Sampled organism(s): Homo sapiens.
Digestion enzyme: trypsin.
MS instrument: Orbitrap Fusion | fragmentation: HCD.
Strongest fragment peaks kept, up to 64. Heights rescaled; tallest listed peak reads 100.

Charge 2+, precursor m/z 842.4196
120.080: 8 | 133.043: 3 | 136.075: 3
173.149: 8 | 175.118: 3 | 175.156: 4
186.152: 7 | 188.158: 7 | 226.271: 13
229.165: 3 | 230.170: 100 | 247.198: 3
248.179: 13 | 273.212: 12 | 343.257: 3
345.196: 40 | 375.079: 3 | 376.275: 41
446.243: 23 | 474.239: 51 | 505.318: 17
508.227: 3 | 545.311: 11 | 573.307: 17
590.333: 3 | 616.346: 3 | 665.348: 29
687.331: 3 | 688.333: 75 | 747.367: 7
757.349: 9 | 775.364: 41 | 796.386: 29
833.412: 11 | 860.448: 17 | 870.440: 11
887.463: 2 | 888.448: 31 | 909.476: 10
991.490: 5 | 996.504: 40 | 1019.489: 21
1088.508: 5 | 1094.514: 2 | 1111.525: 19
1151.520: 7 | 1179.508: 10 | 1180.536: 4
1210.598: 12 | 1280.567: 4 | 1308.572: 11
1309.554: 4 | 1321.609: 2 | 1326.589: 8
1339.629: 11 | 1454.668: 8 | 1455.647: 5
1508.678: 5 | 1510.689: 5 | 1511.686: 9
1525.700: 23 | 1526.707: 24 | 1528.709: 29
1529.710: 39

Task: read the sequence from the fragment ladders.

The precursor ion at m/z 842.4196 carries charge 2+, so its neutral mass is 1682.825 Da.

y ions: C-terminus first, starting mass water plus a proton (19.018):
y1 376.275: +357.257 = K(+229.16)
y2 505.318: +129.043 = E
y3 665.348: +160.030 = C(+57.02)
y4 796.386: +131.038 = M
y5 909.476: +113.090 = L/I
y6 996.504: +87.028 = S
y7 1111.525: +115.021 = D
y8 1210.598: +99.073 = V
y9 1339.629: +129.031 = E
Difference between MH+ and the last y ion: 344.20 = D with the terminal +229.16

b series, read from the N-terminus, starting from a proton (1.007):
b1 345.196: +344.189 = D with the terminal +229.16
b2 474.239: +129.043 = E
b3 573.307: +99.068 = V
b4 688.333: +115.026 = D
b5 775.364: +87.031 = S
b6 888.448: +113.084 = L/I
b7 1019.489: +131.041 = M
b9 1308.572: +289.083 = a gap that fits C(+57.02) + E (order open)
From the last b ion to the whole peptide (MH+ - H2O): 357.25 = K(+229.16)

The matched sequence, [TMT6plex]-DEVDSLMC[Carbamidomethyl]EK[TMT6plex], has a theoretical mass of 1682.826 Da. The steps do not tell L from I, so the letters chosen there are not shown by the ladders.

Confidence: 0.99
Assignments: immonium C(cam) at 133.043, intact tag at 230.170, b1 at 345.196, y1 at 376.275, a2 at 446.243, b2 at 474.239, y2 at 505.318, a3 at 545.311, b3 at 573.307, y3 at 665.348, b4 at 688.333, a5 at 747.367, b5-H2O at 757.349, b5 at 775.364, y4 at 796.386, precursor-H2O++ at 833.412, a6 at 860.448, b6-H2O at 870.440, b6 at 888.448, y5 at 909.476, a7 at 991.490, y6 at 996.504, b7 at 1019.489, y7 at 1111.525, y8 at 1210.598, a9 at 1280.567, b9 at 1308.572, y9 at 1339.629